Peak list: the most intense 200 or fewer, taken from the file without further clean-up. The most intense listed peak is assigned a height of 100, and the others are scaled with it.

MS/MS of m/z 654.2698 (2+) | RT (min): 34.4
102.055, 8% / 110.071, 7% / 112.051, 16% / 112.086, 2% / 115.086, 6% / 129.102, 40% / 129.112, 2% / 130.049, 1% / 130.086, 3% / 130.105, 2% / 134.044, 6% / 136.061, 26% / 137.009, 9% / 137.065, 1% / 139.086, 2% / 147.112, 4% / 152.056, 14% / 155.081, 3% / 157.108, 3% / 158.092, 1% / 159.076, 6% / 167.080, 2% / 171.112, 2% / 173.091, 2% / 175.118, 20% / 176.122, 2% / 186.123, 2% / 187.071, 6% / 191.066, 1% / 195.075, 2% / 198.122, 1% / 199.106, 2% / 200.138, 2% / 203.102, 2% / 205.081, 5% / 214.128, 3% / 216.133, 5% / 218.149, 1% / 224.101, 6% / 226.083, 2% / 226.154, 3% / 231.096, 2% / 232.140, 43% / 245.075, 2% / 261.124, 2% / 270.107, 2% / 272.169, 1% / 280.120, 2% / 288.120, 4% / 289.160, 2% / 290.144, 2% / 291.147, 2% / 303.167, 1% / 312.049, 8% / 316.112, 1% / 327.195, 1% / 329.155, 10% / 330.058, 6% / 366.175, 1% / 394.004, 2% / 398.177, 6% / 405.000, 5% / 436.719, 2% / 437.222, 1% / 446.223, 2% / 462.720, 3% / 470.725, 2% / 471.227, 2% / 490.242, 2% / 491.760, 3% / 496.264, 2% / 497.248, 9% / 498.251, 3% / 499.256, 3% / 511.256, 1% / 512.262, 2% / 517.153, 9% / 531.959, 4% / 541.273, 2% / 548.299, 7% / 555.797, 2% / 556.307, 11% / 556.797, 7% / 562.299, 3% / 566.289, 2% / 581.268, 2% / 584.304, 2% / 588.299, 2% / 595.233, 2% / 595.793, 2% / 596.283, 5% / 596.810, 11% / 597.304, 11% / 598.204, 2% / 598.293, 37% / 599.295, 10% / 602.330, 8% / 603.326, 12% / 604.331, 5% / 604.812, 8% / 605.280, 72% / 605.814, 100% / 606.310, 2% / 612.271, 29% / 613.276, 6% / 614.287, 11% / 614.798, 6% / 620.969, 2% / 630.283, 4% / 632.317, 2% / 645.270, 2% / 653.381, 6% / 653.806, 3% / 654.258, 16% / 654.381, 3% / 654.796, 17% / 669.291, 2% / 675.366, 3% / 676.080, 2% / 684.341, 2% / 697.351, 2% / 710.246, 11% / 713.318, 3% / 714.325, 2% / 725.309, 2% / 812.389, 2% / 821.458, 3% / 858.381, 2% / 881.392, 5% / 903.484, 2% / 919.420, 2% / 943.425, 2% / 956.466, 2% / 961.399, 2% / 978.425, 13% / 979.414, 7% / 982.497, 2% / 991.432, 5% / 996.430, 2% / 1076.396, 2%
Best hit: RGDS(ph)VDGPPDGR (very high, 99%)
Modified residues: phosphorylation on S4
Molecular formula: C48H79N18O23P
Theoretical neutral mass: 1306.5303 Da
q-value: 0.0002
From protein: CACN subunit beta associated regulatory protein (CBARP, A0A1D5QX20)
Residues: 665-676
Identified fragments:
- y1, 175.118
- y2, 232.140
- y5, 541.273
- y6, 598.293
- y7, 713.318
- y8, 812.389
- b2, 214.128
- b3, 329.155
- b6, 710.246
- b10, 1076.396
- y1-18, 157.108
- y1-17, 158.092
- y6-17, 581.268
- y10-98, 996.430
- b4-98, 398.177
- b5-98, 497.248
- b6-98, 612.271
- b7-98, 669.291
- b10-98, 978.425
- a1, 129.112
- parent-98(2+), 605.280
- parent-18(2+), 645.270
- internal DGP, 270.107
- R-17 immonium, 112.086
- y1 13C, 176.122
- b5-98 13C, 498.251
- y6 13C, 599.295
- b6-98 13C, 613.276
- y7 13C, 714.325

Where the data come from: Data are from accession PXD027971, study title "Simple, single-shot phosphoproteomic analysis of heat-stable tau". Organisms in this study: Macaca mulatta and Rattus norvegicus. Protease used: trypsin. Recorded on Q Exactive.